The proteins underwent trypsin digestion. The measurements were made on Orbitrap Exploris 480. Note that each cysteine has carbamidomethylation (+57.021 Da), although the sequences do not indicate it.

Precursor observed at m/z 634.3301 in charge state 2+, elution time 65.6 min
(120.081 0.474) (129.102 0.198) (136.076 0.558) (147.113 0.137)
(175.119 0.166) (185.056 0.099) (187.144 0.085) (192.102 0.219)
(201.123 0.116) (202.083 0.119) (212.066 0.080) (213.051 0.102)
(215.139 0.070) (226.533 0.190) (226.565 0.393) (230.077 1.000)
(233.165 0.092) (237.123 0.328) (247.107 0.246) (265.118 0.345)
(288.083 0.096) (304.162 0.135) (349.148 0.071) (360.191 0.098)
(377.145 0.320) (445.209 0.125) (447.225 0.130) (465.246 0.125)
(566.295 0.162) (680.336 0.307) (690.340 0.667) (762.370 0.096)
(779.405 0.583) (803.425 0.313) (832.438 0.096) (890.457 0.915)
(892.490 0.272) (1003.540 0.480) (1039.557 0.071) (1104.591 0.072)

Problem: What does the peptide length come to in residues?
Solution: 11 amino acid residues.

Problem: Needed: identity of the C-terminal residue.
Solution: Arginine (R)

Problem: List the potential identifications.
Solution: YTISIGSIEER (very strong)

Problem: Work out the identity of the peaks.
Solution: 136.076 is imm Y, 175.119 is y1, 187.144 is internal TI-CO, 201.123 is internal IS, 215.139 is internal TI, 237.123 is a2, 247.107 is b2-H2O, 265.118 is b2, 304.162 is y2, 360.191 is b3-H2O, 447.225 is b4-H2O, 690.340 is y6, 803.425 is y7, 890.457 is y8, 1003.540 is y9, 1104.591 is y10

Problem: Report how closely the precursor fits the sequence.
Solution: The error is +0.1 ppm relative to the theoretical m/z of 634.3301.

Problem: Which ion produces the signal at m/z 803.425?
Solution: The signal at m/z 803.425 is annotated y7: the last 7 residues (IGSIEER), charge 1+.

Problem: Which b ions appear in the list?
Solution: b2.

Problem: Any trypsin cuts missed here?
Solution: Zero missed sites.